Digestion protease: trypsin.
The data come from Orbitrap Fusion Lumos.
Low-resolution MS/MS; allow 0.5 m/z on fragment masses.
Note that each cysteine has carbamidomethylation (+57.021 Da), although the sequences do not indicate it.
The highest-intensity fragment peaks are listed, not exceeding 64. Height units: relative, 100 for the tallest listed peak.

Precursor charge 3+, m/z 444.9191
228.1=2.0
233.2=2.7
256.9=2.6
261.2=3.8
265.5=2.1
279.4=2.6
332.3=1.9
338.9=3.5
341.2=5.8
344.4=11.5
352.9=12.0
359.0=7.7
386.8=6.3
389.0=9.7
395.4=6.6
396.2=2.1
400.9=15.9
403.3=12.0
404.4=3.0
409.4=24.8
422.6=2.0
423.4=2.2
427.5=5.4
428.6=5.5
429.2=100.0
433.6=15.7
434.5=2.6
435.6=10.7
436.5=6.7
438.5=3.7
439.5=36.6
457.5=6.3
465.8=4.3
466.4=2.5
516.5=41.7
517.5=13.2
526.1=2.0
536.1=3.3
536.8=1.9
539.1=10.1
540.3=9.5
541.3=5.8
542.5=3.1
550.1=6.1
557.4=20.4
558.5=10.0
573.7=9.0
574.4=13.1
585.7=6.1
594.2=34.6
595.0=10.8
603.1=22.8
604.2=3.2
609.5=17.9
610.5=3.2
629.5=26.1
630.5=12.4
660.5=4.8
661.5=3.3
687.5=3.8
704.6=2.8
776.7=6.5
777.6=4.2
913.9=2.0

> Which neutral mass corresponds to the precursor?
The neutral mass is 1331.735 Da, from (m/z − 1.00728) × 3.

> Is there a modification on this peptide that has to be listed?
Modifications to report: none.

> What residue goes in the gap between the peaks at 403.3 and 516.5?
With a residue mass of 113.1, leucine or isoleucine (L/I) matches the gap of 113.2.

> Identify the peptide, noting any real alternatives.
{"KQYHFLLANAK": 0.99}

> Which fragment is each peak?
332.3 = y(3), 403.3 = y(4), 516.5 = y(5), 629.5 = y(6), 776.7 = y(7), 389.0 = y(7) 2+, 539.1 = y(9) 2+, 603.1 = y(10) 2+, 557.4 = b(4), 704.6 = b(5), 352.9 = b(5) 2+, 409.4 = b(6) 2+, 465.8 = b(7) 2+, 594.2 = b(10) 2+, 404.4 = y(4) iso1, 517.5 = y(5) iso1, 630.5 = y(6) iso1, 777.6 = y(7) iso1

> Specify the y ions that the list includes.
y3, y4, y5, y6, y7, y9 and y10.

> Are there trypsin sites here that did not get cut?
Yes, 1; the enzyme did not cut after K1.

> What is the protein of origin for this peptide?
Uncharacterized protein (SELMODRAFT_127713, D8QX81), residues 1 to 11.

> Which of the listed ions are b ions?
b4, b5, b6, b7 and b10.